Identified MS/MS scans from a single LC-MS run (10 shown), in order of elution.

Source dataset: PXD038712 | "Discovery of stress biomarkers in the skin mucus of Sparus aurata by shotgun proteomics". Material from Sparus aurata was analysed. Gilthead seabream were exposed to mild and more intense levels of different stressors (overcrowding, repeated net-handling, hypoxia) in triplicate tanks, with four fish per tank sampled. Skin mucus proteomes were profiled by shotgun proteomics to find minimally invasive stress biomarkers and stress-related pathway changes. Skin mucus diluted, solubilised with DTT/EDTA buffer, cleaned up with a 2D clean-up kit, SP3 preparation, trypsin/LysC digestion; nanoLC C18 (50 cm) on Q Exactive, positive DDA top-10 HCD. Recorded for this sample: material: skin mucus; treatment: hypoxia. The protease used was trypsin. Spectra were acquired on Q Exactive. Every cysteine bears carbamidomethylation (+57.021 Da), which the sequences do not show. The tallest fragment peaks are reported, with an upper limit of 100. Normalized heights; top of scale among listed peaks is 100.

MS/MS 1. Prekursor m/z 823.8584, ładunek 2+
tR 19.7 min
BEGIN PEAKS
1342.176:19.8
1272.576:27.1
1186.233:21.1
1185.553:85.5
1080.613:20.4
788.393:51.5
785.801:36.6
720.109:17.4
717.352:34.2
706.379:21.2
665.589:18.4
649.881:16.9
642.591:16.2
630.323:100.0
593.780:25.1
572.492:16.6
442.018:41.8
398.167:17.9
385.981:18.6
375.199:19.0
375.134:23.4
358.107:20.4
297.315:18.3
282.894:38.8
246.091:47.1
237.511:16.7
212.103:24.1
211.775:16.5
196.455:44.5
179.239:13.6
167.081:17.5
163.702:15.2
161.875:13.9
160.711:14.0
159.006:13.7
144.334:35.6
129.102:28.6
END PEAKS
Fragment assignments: 375.199 -> y3 +NNK, 630.323 -> y6 +PSA, 717.352 -> y7 +S, 788.393 -> y8 +A, 1185.553 -> y12, 1272.576 -> y13 +S, 246.091 -> b2 +MN, 375.134 -> b3 +E, 129.102 -> y1-H2O, 358.107 -> b3-NH3, 398.167 -> int PNGE
Likeliest peptide: MNESPNGEASPSANNK
Conf.: 90%
Runners-up: -

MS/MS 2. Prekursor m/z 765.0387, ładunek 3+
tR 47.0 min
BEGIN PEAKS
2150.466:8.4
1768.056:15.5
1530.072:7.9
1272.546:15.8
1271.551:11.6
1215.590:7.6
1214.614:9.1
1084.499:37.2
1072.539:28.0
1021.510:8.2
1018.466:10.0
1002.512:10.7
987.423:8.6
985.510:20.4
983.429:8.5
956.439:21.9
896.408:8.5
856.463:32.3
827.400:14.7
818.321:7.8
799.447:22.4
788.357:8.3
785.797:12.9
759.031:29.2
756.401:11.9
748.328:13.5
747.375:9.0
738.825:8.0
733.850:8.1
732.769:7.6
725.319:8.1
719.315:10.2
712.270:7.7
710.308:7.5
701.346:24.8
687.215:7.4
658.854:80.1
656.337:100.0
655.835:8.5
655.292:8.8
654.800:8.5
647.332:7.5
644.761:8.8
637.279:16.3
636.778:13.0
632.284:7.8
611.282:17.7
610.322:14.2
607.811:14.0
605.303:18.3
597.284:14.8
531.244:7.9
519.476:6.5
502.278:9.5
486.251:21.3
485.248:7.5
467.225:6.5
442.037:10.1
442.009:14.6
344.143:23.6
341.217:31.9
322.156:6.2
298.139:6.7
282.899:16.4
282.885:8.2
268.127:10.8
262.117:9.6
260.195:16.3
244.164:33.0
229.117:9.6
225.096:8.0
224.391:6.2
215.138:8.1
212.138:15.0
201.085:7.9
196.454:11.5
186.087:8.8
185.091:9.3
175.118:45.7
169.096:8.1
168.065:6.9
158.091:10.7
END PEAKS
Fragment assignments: 175.118 -> y1 +R, 502.278 -> y4 +PVM, 799.447 -> y7 +PLS, 856.463 -> y8 +G, 985.510 -> y9 +E, 1072.539 -> y10 +S, 605.303 -> y11 2+ +H, 733.850 -> y13 2+ +EQ, 827.400 -> b8, 956.439 -> b9 +E, 1084.499 -> b10 +Q, 611.282 -> b11 2+ +H, 654.800 -> b12 2+ +S, 719.315 -> b13 2+ +E, 896.408 -> b17 2+, 158.091 -> y1-NH3, 485.248 -> y4-NH3, 710.308 -> b13-H2O 2+, 738.825 -> b14-H2O 2+, 759.031 -> precursor-H2O 3+
Likeliest peptide: AASTRPQDEQHSEGPLSPVMR
Conf.: 90%
Runners-up: -

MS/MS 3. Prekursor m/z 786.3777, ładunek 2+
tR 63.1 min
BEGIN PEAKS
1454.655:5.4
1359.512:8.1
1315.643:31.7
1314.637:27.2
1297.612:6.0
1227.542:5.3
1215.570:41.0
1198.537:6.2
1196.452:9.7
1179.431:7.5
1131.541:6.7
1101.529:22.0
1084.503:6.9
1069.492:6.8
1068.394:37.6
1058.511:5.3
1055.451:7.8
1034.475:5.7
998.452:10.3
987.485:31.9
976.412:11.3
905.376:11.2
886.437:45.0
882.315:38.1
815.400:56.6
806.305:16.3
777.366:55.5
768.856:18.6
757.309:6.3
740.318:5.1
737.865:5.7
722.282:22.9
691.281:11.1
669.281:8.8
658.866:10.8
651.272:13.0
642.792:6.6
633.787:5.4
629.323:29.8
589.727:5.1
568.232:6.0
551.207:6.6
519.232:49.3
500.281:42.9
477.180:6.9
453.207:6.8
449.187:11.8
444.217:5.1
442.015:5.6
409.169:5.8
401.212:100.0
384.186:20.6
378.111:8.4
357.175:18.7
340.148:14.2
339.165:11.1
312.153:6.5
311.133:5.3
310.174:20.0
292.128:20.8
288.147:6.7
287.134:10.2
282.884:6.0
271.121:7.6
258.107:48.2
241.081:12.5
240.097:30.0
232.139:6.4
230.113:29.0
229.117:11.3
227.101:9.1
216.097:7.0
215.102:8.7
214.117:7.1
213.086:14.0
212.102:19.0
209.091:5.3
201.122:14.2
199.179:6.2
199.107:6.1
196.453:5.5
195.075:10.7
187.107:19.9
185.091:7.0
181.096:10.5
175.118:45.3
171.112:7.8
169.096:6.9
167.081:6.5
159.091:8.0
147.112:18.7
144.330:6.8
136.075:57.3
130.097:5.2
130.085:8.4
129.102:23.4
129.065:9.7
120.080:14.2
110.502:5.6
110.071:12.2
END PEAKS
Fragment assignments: 175.118 -> y1 +R, 401.212 -> y3 +PE, 500.281 -> y4 +V, 629.323 -> y5 +E, 815.400 -> y6 +W, 886.437 -> y7 +A, 987.485 -> y8 +T, 1101.529 -> y9 +N, 1215.570 -> y10 +N, 1314.637 -> y11 +V, 258.107 -> b2 +QE, 357.175 -> b3 +V, 287.134 -> y2-NH3, 384.186 -> y3-NH3, 1084.503 -> y9-NH3, 1198.537 -> y10-NH3, 1297.612 -> y11-NH3, 240.097 -> b2-H2O, 241.081 -> b2-NH3, 339.165 -> b3-H2O, 340.148 -> b3-NH3, 453.207 -> b4-H2O, 568.232 -> b5-NH3, 669.281 -> b6-NH3, 740.318 -> b7-NH3, 230.113 -> a2, 777.366 -> precursor-H2O 2+, 199.107 -> int PE-CO, 201.122 -> int EV-CO, 209.091 -> int PE-H2O, 214.117 -> int VN, 216.097 -> int NT, 227.101 -> int PE, 229.117 -> int EV, 159.091 -> Imm-W, 1315.643 -> y11 isotope
Likeliest peptide: QEVNNTAWEVPER
Conf.: 99%
Runners-up: -
Probably co-isolated: DVYQWCGSECNR (2+), giving 215.102 -> b2, 722.282 -> y6, 882.315 -> y7, 1068.394 -> y8, 1196.452 -> y9, 1359.512 -> y10

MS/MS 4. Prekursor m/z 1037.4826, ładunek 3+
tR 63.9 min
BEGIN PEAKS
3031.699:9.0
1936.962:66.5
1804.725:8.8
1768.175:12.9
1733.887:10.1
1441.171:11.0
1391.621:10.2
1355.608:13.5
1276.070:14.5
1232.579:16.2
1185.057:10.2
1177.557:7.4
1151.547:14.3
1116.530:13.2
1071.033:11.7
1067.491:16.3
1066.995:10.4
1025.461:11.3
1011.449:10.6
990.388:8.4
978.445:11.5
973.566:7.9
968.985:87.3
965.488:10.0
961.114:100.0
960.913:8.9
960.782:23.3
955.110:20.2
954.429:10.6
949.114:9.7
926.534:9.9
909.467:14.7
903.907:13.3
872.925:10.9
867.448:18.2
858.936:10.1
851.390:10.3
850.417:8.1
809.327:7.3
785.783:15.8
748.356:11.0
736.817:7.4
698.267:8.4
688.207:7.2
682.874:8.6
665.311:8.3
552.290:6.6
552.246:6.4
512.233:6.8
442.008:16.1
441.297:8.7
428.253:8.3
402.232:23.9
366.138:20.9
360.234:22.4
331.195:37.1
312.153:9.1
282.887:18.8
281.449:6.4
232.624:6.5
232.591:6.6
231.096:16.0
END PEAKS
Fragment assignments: 331.195 -> y3 +PSK, 402.232 -> y4 +A, 954.429 -> y9, 1025.461 -> y10 +A, 960.913 -> y19 2+, 1066.995 -> y21 2+ +LV, 1116.530 -> y22 2+ +V, 1185.057 -> y23 2+ +H, 960.782 -> y28 3+, 231.096 -> b2 +TE, 978.445 -> b9, 1067.491 -> y21 2+ isotope
Likeliest peptide: TEPVDEAHVLVDSTAAANHQAAHNDDAPSK
Conf.: 90%
Runners-up: -

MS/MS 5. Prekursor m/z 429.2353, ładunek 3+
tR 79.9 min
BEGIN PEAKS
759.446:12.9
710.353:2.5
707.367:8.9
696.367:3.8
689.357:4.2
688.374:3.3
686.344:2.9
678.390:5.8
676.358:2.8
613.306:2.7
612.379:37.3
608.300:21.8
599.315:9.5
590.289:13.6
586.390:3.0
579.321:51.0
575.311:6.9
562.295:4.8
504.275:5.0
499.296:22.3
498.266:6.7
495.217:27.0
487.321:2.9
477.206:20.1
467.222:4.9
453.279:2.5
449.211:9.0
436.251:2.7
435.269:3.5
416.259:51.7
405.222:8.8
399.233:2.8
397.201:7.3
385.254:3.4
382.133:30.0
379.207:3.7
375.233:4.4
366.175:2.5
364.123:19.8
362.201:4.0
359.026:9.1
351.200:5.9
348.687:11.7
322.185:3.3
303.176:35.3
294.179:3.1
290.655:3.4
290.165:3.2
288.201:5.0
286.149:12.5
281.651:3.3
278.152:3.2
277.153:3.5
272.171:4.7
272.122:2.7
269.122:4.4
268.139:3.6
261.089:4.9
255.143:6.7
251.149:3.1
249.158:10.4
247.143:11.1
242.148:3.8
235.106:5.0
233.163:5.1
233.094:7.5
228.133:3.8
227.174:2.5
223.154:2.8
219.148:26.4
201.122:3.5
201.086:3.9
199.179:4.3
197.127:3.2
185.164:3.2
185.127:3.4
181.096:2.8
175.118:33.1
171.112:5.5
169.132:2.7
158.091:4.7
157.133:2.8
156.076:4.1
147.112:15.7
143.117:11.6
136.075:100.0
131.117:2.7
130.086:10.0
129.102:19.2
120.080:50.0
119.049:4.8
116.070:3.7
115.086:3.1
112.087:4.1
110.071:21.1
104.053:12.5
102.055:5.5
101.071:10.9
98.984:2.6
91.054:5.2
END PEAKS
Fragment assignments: 175.118 -> y1 +R, 303.176 -> y2 +Q, 416.259 -> y3 +L, 579.321 -> y4 +Y, 290.165 -> y4 2+, 678.390 -> y5 +V, 382.133 -> b3 +EDH, 495.217 -> b4 +I, 608.300 -> b5 +L, 707.367 -> b6 +V, 158.091 -> y1-NH3, 286.149 -> y2-NH3, 399.233 -> y3-NH3, 562.295 -> y4-NH3, 281.651 -> y4-NH3 2+, 364.123 -> b3-H2O, 477.206 -> b4-H2O, 590.289 -> b5-H2O, 689.357 -> b6-H2O, 102.055 -> a1, 467.222 -> a4, 199.179 -> int IL-CO, 223.154 -> int HI-CO, 227.174 -> int IL, 242.148 -> int LQ, 249.158 -> int YL-CO, 251.149 -> int HI, 277.153 -> int YL, 366.175 -> int DHI, 504.275 -> int VYLQ, 101.071 -> Imm-Q, 110.071 -> Imm-H, 112.087 -> Imm-R-NH3, 136.075 -> Imm-Y
Likeliest peptide: EDHILVYLQR
Conf.: 99%
Runners-up: -

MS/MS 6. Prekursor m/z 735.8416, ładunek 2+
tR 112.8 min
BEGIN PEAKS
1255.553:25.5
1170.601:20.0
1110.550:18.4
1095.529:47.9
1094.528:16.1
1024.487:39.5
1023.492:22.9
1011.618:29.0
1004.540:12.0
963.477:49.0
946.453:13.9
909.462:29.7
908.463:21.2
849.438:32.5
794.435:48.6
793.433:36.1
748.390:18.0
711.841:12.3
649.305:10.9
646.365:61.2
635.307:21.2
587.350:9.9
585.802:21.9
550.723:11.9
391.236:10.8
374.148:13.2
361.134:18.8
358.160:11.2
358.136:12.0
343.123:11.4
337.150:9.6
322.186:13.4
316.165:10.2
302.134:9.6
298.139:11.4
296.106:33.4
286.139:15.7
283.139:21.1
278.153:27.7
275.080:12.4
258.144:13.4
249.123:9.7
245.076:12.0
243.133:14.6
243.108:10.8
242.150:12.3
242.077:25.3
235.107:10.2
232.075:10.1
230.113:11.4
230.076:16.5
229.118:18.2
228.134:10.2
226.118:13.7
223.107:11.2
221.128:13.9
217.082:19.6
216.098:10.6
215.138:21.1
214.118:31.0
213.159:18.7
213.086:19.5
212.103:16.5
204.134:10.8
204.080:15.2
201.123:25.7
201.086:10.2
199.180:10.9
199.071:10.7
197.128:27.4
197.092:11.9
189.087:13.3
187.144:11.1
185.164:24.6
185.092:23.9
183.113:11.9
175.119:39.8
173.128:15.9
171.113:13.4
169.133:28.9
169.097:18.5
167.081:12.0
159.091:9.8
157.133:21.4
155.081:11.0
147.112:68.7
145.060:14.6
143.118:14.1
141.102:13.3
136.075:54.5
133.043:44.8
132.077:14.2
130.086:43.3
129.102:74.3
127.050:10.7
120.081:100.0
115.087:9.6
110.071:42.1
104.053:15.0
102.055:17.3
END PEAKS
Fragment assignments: 147.112 -> y1 +K, 278.153 -> y2 +M, 391.236 -> y3 +I, 635.307 -> y5 +DE, 748.390 -> y6 +L, 849.438 -> y7 +T, 963.477 -> y8 +N, 1110.550 -> y9 +F, 145.060 -> b2 +GS, 361.134 -> b4 +DT, 129.102 -> y1-H2O, 130.086 -> y1-NH3, 946.453 -> y8-NH3, 127.050 -> b2-H2O, 242.077 -> b3-H2O, 343.123 -> b4-H2O, 358.160 -> int LDE, 102.055 -> Imm-E, 104.053 -> Imm-M, 120.081 -> Imm-F
Likeliest peptide: GSDTFNTLDEIMK
Conf.: 99%
Runners-up: -
Probably co-isolated: VNCADDFPNLFR (2+), giving 175.119 -> y1, 214.118 -> b2, 322.186 -> y2, 374.148 -> b3, 646.365 -> y5, 793.433 -> y6, 908.463 -> y7, 1023.492 -> y8, 1094.528 -> y9

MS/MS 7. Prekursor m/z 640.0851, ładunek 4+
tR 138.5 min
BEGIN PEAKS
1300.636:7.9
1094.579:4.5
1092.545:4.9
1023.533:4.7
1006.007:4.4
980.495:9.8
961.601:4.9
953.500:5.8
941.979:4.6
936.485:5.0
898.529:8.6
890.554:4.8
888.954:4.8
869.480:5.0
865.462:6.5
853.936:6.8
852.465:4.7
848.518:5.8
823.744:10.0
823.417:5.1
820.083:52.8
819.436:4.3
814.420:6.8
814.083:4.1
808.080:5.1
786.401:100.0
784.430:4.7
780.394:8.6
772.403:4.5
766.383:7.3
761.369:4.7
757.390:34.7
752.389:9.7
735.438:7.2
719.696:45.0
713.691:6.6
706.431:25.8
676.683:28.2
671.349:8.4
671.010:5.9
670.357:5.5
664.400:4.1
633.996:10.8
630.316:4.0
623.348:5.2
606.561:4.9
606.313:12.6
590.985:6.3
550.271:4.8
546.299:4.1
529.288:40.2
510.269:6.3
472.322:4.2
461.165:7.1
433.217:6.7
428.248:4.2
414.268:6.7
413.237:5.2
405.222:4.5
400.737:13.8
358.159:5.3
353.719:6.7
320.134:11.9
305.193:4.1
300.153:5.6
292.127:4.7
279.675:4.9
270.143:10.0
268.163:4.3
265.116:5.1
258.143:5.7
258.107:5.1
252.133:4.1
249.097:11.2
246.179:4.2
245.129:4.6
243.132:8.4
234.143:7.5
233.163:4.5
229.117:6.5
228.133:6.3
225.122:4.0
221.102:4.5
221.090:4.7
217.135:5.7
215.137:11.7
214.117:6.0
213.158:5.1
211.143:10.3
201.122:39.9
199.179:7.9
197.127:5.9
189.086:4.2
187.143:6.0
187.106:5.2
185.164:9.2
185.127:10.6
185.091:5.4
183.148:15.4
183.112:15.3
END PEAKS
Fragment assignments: 279.675 -> y4 2+, 400.737 -> y6 2+ +LE, 529.288 -> y9 2+ +GAE, 630.316 -> y11 2+ +SD, 510.269 -> y13 3+ +RL, 590.985 -> y15 3+ +IE, 633.996 -> y16 3+ +E, 676.683 -> y17 3+ +Q, 719.696 -> y18 3+ +E, 757.390 -> y19 3+ +L, 786.401 -> y20 3+ +S, 820.083 -> y21 3+ +T, 201.122 -> b2 +VT, 670.357 -> y5-NH3, 941.979 -> y16-NH3 2+, 1006.007 -> y17-NH3 2+, 183.112 -> b2-H2O, 270.143 -> b3-H2O, 189.086 -> int TS, 215.137 -> int LE-CO, 225.122 -> int LE-H2O, 228.133 -> int NL, 243.132 -> int LE, 258.107 -> int EQ
Likeliest peptide: VTSLEQEIERLSDGAELENLRR
Conf.: 99%
Runners-up: -

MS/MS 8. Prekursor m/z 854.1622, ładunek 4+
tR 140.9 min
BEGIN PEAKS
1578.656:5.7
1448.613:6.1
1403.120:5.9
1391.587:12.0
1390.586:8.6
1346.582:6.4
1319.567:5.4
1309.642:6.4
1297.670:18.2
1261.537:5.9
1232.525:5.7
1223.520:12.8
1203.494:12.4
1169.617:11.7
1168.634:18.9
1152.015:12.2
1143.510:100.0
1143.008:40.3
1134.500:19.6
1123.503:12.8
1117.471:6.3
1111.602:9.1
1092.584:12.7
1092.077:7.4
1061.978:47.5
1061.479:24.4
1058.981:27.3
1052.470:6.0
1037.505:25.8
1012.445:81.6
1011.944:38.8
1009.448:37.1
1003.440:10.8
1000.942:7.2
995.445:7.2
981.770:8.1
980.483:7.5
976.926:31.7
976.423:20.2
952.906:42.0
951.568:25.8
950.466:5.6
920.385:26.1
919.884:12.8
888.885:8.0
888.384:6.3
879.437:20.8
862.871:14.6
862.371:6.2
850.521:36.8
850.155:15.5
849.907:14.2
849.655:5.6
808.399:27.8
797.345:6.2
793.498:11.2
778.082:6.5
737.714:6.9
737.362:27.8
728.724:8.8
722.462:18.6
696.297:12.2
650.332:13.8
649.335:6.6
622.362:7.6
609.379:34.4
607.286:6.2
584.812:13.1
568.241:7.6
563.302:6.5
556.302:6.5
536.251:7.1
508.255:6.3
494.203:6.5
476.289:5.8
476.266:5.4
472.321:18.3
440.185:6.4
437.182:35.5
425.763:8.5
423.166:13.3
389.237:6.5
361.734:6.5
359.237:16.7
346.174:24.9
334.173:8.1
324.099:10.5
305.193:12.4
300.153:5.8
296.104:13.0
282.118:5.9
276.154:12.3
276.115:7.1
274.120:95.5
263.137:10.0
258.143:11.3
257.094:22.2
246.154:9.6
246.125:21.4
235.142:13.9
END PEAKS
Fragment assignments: 246.154 -> y2 +AR, 359.237 -> y3 +L, 472.321 -> y4 +I, 609.379 -> y5 +H, 305.193 -> y5 2+, 722.462 -> y6 +L, 361.734 -> y6 2+, 793.498 -> y7 +A, 850.521 -> y8 +G, 425.763 -> y8 2+, 951.568 -> y9 +T, 476.289 -> y9 2+, 1111.602 -> y10 +C, 556.302 -> y10 2+, 584.812 -> y11 2+ +G, 1297.670 -> y12 +E, 649.335 -> y12 2+, 737.714 -> y20 3+, 282.118 -> b3 +HGS, 440.185 -> b5 +SA, 568.241 -> b6 +Q, 696.297 -> b7 +Q, 797.345 -> b8 +T, 1203.494 -> b11 +YQD, 888.384 -> b16 2+, 952.906 -> b17 2+ +E, 1009.448 -> b18 2+ +I, 1058.981 -> b19 2+ +V, 1123.503 -> b20 2+ +E, 1152.015 -> b21 2+ +G, 1346.582 -> b25 2+, 1403.120 -> b26 2+ +L, 276.115 -> b6-NH3 2+, 1000.942 -> b18-NH3 2+, 1143.008 -> b21-H2O 2+, 1143.510 -> b21-NH3 2+, 1223.520 -> b22-NH3 2+, 849.655 -> precursor-H2O 4+, 849.907 -> precursor-NH3 4+, 850.155 -> precursor-NH3 4+ isotope, 888.885 -> b16 2+ isotope
Likeliest peptide: HGSSAQQTYQDGVRMEEIVEGCTGALHILAR
Conf.: 99%
Runners-up: -

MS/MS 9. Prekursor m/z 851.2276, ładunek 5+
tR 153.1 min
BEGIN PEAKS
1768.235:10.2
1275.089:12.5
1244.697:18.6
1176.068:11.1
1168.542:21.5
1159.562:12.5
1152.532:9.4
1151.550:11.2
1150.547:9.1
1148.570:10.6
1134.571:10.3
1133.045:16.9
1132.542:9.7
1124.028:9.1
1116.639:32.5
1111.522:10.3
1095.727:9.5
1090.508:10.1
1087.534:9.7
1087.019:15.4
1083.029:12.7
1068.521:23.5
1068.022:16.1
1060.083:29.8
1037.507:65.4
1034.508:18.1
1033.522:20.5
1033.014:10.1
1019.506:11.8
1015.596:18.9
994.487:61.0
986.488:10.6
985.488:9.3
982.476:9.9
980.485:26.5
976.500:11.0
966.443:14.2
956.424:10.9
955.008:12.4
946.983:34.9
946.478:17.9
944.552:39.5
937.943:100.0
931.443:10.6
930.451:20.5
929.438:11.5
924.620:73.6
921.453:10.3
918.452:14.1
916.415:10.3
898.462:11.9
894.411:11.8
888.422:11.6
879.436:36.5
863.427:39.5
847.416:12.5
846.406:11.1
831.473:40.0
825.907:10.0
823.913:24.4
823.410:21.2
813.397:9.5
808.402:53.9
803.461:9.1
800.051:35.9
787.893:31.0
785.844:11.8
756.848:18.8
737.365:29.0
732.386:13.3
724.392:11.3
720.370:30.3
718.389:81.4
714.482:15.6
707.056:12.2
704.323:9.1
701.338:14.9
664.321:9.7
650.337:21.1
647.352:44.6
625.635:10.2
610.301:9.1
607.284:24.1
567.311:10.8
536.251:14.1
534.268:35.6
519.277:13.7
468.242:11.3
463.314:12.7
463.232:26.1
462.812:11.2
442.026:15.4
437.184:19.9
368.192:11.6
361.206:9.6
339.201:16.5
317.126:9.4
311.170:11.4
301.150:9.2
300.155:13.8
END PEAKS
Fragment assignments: 463.232 -> y4, 534.268 -> y5 +A, 647.352 -> y6 +L, 718.389 -> y7 +A, 831.473 -> y8 +L, 944.552 -> y9 +L, 1015.596 -> y10 +A, 1116.639 -> y11 +T, 1244.697 -> y12 +Q, 787.893 -> b14 2+, 823.410 -> b15 2+ +A, 937.943 -> b17 2+ +ND, 625.635 -> b17 3+, 994.487 -> b18 2+ +L, 1068.022 -> b19 2+ +F, 1132.542 -> b20 2+ +E, 1275.089 -> b23 2+ +NGN, 929.438 -> b17-NH3 2+, 985.488 -> b18-H2O 2+, 1124.028 -> b20-NH3 2+, 301.150 -> int QTA, 317.126 -> int ANM, 823.913 -> b15 2+ isotope, 1068.521 -> b19 2+ isotope, 1133.045 -> b20 2+ isotope
Likeliest peptide: ATTTYGLKPHDIFEANDLFENGNMTQVQTALLALANMAK
Conf.: 90%
Runners-up: -

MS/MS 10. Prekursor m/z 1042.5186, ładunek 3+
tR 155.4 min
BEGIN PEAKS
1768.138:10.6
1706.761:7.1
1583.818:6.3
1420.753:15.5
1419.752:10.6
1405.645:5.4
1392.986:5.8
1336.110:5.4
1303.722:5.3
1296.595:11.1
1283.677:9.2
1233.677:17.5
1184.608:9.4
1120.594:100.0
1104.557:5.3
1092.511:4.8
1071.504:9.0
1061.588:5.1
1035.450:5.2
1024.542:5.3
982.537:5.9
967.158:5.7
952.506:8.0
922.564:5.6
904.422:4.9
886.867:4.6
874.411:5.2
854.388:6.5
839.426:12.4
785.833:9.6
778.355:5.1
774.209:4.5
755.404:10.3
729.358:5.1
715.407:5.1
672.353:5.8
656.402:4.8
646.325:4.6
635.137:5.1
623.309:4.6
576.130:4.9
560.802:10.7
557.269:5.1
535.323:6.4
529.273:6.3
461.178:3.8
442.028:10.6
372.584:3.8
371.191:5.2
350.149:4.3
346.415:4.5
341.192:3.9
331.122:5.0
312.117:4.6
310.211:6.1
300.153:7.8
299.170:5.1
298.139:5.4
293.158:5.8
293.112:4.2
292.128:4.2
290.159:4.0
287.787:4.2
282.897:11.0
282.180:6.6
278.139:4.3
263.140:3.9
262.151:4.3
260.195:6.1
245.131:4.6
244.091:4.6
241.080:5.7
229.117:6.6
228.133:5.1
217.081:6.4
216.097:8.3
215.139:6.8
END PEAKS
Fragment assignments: 262.151 -> y2 +SR, 839.426 -> y7, 952.506 -> y8 +L, 1120.594 -> y10 +PA, 560.802 -> y10 2+, 1233.677 -> y11 +L, 1419.752 -> y12 +W, 300.153 -> b3 +EGL, 371.191 -> b4 +A, 557.269 -> b5 +W, 1071.504 -> b10, 1706.761 -> b16, 529.273 -> a5, 282.180 -> int LPA, 331.122 -> int DSQ, 1420.753 -> y12 isotope
Likeliest peptide: EGLAWLDSQAAGESQYWLPALFSELTSR
Conf.: 90%
Runners-up: -